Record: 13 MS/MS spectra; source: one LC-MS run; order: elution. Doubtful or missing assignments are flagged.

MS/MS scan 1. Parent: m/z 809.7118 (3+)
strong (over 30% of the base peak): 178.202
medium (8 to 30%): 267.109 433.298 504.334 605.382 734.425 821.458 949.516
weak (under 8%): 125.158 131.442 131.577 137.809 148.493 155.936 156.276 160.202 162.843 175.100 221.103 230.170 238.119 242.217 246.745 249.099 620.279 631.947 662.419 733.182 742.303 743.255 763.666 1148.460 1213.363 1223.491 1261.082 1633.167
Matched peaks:
230.17	intact tag
249.10	b2-H2O+
267.11	b2+
433.30	y2+
504.33	y3+
605.38	y4+
620.28	b7+
734.43	y5+
821.46	y6+
949.52	y7+
1148.46	b13-H2O+
1223.49	b14+
Top candidate: EHPAGGASGEDASGPGTQSETAGK[TMT6plex]
Est. probability: 90%
Next best: none in contention
Error: -0.5 ppm
Order not shown by the fragments: E1-H2, P3-A7, S8-G14, P15-T17, G23-K24

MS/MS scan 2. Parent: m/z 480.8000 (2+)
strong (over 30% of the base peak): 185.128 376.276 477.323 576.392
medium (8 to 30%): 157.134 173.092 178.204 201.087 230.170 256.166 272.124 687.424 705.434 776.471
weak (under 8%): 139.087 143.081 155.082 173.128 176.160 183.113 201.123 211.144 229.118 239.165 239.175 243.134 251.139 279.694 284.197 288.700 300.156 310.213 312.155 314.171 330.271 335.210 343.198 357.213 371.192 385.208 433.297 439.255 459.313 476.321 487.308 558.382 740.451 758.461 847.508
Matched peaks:
143.08	int(AA)
157.13	a2+
173.09	int(AE-CO)
173.13	int(VT-CO)
183.11	int(VT-H2O)
185.13	b2+
201.09	int(AE)
201.12	int(VT)
229.12	int(EV)
230.17	intact tag
256.17	b3+
272.12	int(AAE)
300.16	int(AEV)
357.21	a4+
371.19	int(AAEV)
376.28	y1+
385.21	b4+
459.31	y2-H2O+
477.32	y2+
558.38	y3-H2O+
576.39	y3+
687.42	y4-H2O+
705.43	y4+
758.46	y5-H2O+
776.47	y5+
847.51	y6+
Top candidate: LAAEVTK[TMT6plex]
Est. probability: 99%
Next best: none in contention
Error: +0.0 ppm
Order not shown by the fragments: none

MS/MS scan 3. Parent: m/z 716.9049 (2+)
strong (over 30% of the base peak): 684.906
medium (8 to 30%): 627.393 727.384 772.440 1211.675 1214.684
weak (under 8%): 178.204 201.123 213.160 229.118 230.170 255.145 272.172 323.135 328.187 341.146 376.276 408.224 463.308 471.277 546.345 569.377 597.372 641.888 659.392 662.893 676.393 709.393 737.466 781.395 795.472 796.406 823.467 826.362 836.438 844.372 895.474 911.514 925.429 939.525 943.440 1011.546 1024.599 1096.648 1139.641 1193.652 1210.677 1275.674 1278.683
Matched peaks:
201.12	a2+
229.12	b2+
230.17	intact tag
328.19	b3+
376.28	y1+
463.31	y2+
546.35	y3-CH4SO+
569.38	a5+
597.37	b5+
627.39	y9-CH4SO++
659.39	y9++
684.91	precursor-CH4SO++
772.44	y5-CH4SO+
795.47	a7+
823.47	b7+
836.44	y5+
Top candidate: DIVLRPEM[Oxidation]SK[TMT6plex]
Est. probability: 90%
Next best: none in contention
Error: -0.4 ppm
Order not shown by the fragments: L4-R5, P6-E7

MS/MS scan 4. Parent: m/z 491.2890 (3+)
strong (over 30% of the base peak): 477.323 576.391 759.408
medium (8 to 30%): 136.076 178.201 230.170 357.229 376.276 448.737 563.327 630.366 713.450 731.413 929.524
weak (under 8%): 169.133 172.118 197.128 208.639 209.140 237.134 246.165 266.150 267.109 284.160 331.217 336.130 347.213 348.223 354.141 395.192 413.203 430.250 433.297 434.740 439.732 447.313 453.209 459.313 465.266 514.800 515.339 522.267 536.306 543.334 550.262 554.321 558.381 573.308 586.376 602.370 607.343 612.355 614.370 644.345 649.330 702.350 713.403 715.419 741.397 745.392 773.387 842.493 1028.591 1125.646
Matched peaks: none made
Top candidate: unidentified

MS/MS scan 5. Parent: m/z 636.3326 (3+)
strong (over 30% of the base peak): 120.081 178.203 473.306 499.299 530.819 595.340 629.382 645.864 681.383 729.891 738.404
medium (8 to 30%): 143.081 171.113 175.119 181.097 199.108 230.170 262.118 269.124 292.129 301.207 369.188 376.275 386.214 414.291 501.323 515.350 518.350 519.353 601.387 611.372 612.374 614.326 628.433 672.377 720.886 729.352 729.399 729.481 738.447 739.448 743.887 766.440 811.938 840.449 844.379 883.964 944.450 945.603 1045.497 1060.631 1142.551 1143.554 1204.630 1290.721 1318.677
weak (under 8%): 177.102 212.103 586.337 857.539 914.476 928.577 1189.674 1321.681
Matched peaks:
175.12	y1+
230.17	intact tag
301.21	b1+
369.19	y3-NH3+
386.21	y3+
414.29	b2+
499.30	y4+
501.32	b3+
601.39	a4+
611.37	b4-H2O+
614.33	y5+
629.38	b4+
729.35	y6+
738.45	a5+
766.44	b5+
844.38	y7+
Top candidate: [TMT6plex]-ALSQHPTVN[Deamidated]DDLPNR
Est. probability: 99%
Next best: none in contention
Error: +0.6 ppm
Order not shown by the fragments: P6-V8, P13-N14

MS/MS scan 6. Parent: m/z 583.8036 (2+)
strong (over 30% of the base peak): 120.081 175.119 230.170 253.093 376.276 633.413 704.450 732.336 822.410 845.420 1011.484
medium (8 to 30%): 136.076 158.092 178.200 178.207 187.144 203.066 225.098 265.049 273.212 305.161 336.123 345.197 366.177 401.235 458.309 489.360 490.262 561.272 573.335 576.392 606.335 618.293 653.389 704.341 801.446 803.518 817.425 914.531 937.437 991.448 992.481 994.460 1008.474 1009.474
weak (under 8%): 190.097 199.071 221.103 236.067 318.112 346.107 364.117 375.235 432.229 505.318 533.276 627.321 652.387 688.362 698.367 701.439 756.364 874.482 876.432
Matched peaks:
120.08	immonium F
158.09	y1-NH3+
175.12	y1+
230.17	intact tag
305.16	y2-NH3+
345.20	b1+
432.23	b2+
533.28	a3+
561.27	b3+
606.34	y5+
618.29	b4+
704.34	a5+
732.34	b5+
817.43	a6+
822.41	y7+
845.42	b6+
992.48	b7+
Top candidate: [TMT6plex]-DSQ[Deamidated]GNLFR
Est. probability: 99%
Next best: none in contention
Error: -0.3 ppm
Order not shown by the fragments: none

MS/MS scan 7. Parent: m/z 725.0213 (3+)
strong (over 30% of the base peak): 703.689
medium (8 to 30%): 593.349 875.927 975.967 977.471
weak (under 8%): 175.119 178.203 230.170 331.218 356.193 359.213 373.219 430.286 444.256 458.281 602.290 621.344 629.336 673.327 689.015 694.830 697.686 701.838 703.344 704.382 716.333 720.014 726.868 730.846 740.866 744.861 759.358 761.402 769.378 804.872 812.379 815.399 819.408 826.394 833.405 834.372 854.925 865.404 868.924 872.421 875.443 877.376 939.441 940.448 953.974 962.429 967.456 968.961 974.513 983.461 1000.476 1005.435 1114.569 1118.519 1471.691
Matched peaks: none made
Top candidate: no reliable match

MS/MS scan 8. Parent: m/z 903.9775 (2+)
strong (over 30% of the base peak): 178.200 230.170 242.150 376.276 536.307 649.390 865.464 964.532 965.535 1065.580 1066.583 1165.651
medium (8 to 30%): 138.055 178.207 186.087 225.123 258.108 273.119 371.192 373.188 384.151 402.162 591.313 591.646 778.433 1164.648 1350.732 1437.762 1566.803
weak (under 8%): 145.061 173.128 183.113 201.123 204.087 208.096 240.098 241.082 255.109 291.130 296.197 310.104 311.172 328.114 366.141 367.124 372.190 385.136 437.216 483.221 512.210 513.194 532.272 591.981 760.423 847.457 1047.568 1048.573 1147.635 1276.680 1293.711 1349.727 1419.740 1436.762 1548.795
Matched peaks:
145.06	int(SG)
173.13	int(VT-CO)
183.11	int(VT-H2O)
186.09	int(GQ)
201.12	int(VT)
225.12	b2-NH3+
230.17	intact tag
240.10	int(QE-H2O)
242.15	b2+
255.11	int(SGQ-H2O)
258.11	int(QE)
273.12	int(SGQ)
371.19	b3+
372.19	int(SGQV)
376.28	y1+
402.16	int(QESG)
536.31	y2+
649.39	y3+
760.42	y4-H2O+
778.43	y4+
847.46	y5-H2O+
865.46	y5+
964.53	y6+
965.54	y6+ 13C
1047.57	y7-H2O+
1048.57	y7-H2O+ 13C
1065.58	y7+
1066.58	y7+ 13C
1164.65	y8+
1349.73	y10+
1419.74	y11-NH3+
1436.76	y11+
Top candidate: LQESGQVTVSELC[Carbamidomethyl]K[TMT6plex]
Est. probability: 99%
Next best: none in contention
Error: +0.5 ppm
Order not shown by the fragments: L1-Q2, G5-Q6

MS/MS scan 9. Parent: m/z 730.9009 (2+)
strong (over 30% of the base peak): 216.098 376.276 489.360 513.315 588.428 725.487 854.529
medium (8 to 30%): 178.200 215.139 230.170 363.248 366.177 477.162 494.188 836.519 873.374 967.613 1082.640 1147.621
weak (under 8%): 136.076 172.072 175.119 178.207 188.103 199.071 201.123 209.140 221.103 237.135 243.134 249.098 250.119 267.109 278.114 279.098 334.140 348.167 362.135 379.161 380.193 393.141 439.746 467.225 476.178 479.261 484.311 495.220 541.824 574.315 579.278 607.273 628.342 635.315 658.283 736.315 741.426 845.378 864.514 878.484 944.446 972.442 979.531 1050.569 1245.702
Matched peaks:
136.08	immonium Y
188.10	a2+
199.07	b2-NH3+
209.14	int(HV-CO)
215.14	int(IE-CO)
216.10	b2+
230.17	intact tag
237.14	int(HV)
243.13	int(IE)
249.10	int(EH-H2O)
250.12	int(NY-CO)
267.11	int(EH)
278.11	int(NY)
279.10	int(YD)
348.17	int(EHV-H2O)
362.14	b3-NH3+
366.18	int(EHV)
376.28	y1+
379.16	b3+
380.19	int(IEH)
393.14	int(NYD)
476.18	b4-H2O+
477.16	b4-NH3+
479.26	int(IEHV)
484.31	y6++
489.36	y2+
494.19	b4+
495.22	int(DIEH)
541.82	y7++
579.28	a5+
588.43	y3+
607.27	b5+
725.49	y4+
736.32	b6+
836.52	y5-H2O+
845.38	a7+
854.53	y5+
873.37	b7+
944.45	a8+
967.61	y6+
972.44	b8+
1082.64	y7+
1245.70	y8+
Top candidate: TNYDIEHVIK[TMT6plex]
Est. probability: 99%
Next best: none in contention
Error: -0.1 ppm
Order not shown by the fragments: T1-N2

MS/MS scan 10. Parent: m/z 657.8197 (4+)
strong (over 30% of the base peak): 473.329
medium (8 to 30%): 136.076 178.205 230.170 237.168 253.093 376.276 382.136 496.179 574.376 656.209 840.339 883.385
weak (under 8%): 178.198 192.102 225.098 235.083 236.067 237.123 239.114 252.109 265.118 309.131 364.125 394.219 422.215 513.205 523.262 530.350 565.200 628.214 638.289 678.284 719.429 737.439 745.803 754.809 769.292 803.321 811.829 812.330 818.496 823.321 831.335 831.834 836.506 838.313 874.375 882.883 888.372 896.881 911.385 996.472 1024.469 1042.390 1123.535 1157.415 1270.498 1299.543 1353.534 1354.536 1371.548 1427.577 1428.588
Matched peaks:
136.08	immonium Y
225.10	a2+
230.17	intact tag
235.08	b2-H2O+
237.12	int(YT-CO)
237.17	y2++
239.11	int(TH)
252.11	int(HN)
253.09	b2+
265.12	int(YT)
309.13	int(HNG)
364.13	b3-H2O+
376.28	y1+
382.14	b3+
422.22	int(HNGI)
473.33	y2+
496.18	b4+
574.38	y3+
628.21	a5+
656.21	b5+
719.43	y4-H2O+
737.44	y4+
745.80	b13-H2O++
754.81	b13++
769.29	b6+
803.32	b14-NH3++
811.83	b14++
812.33	b14++ 13C
818.50	y5-H2O+
831.34	b15-H2O++
831.83	b15-NH3++
836.51	y5+
838.31	b7-H2O+
840.34	b15++
888.37	b16-NH3++
896.88	b16++
1042.39	b9+
1157.42	b10+
1270.50	b11+
1353.53	b12-H2O+
1354.54	b12-H2O+ 13C
1371.55	b12+
Top candidate: DHENC[Carbamidomethyl]ISGEDITHNGIVYTPK[TMT6plex]
Est. probability: 99%
Next best: none in contention
Error: +0.3 ppm
Order not shown by the fragments: D1-H2, S7-E9

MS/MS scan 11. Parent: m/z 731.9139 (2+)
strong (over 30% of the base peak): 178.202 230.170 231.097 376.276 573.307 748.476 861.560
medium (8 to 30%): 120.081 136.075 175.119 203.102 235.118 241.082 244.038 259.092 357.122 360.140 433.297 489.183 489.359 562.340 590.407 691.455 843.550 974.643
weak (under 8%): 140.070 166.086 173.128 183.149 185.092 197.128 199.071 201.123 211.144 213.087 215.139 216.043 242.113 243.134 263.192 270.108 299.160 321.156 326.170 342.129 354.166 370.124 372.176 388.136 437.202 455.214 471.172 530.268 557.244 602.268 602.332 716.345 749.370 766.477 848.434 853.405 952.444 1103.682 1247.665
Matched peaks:
197.13	int(TL-H2O)
203.10	a2+
213.09	b2-H2O+
215.14	int(TL)
230.17	intact tag
231.10	b2+
241.08	int(EE-H2O)
243.13	int(EL)
259.09	int(EE)
342.13	b3-H2O+
354.17	int(EEL-H2O)
360.14	b3+
370.12	int(EEE-H2O)
372.18	int(EEL)
376.28	y1+
388.14	int(EEE)
471.17	b4-H2O+
489.18	b4+
489.36	y2+
590.41	y3+
602.27	b5+
691.46	y4+
748.48	y5+
843.55	y6-H2O+
861.56	y6+
974.64	y7+
1103.68	y8+
Top candidate: TEEELLGTTLK[TMT6plex]
Est. probability: 99%
Next best: none in contention
Error: +0.2 ppm
Order not shown by the fragments: T1-E2

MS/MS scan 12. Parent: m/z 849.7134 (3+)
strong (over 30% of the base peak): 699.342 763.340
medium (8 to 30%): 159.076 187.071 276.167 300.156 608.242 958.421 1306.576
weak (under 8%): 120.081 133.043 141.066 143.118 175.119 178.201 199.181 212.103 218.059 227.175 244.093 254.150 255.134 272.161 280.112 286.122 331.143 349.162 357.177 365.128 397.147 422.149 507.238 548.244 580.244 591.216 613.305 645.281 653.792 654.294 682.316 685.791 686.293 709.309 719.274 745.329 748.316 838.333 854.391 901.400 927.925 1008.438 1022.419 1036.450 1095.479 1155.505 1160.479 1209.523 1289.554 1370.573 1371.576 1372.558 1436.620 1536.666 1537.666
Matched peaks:
120.08	immonium F
133.04	immonium C(cam)
159.08	a2+
175.12	y1+
187.07	b2+
212.10	int(PGG)
272.16	a3+
276.17	y2+
300.16	b3+
331.14	int(LGC[Carbamidomethyl])
349.16	int(PNH)
365.13	int(GC[Carbamidomethyl]F)
397.15	int(HGSD)
422.15	int(GC[Carbamidomethyl]FG)
548.24	y11-CH4SO++
580.24	y11++
608.24	int(PNHGSD)
653.79	y13-CH4SO++
654.29	y13-CH4SO++ 13C
685.79	y13++
686.29	y13++ 13C
699.34	y7-CH4SO+
745.33	y7-H2O+
763.34	y7+
901.40	y9-CH4SO+
958.42	y10-CH4SO+
1022.42	y10+
1095.48	y11-CH4SO+
1209.52	y12-CH4SO+
1306.58	y13-CH4SO+
1370.57	y13+
1371.58	y13+ 13C
1536.67	y15-CH4SO+
1537.67	y15-CH4SO+ 13C
Top candidate: GELLGC[Carbamidomethyl]FGLTEPNHGSDPGGM[Oxidation]ETR
Est. probability: 65%
Next best: GELLGC[Carbamidomethyl]FGLTEPNHGSDP[Oxidation]GGMETR, probability 25%

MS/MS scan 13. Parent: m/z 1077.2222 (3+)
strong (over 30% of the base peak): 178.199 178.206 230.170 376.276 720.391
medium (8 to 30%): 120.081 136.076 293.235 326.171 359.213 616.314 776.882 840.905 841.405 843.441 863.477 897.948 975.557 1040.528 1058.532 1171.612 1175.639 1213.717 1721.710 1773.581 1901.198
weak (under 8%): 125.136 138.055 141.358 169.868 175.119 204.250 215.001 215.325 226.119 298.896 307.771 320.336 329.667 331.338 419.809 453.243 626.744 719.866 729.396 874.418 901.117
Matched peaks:
230.17	intact tag
359.21	b1+
376.28	y1+
616.31	b3+
729.40	b4+
840.91	b12++
841.41	b12++ 13C
843.44	b5+
975.56	y6+
1040.53	b7-H2O+
1058.53	b7+
1171.61	b8+
1175.64	y8+
Top candidate: [TMT6plex]-EQELNQSIHENEILM[Oxidation]AELEELDK[TMT6plex] selected as M+1
Est. probability: 60%
Next best: [TMT6plex]-EQELNQSIHEN[Deamidated]EILM[Oxidation]AELEELDK[TMT6plex], probability 30%

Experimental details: Organism(s): Mus musculus. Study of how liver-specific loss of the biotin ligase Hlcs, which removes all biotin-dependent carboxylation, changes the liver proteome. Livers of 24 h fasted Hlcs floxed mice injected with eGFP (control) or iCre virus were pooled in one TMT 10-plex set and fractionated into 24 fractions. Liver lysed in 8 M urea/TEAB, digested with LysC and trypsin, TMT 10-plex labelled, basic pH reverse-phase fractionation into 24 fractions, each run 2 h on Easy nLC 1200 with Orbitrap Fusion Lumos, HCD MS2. Conditions of this sample: run type: fraction series; material: liver; genotype: Hlcs floxed; time: 24 h fasted; tmt mix: eGFP-injected control and iCre-injected Hlcs liver knockout; fraction: 23. The proteins were cleaved with trypsin. These are HCD spectra acquired on Orbitrap Fusion Lumos.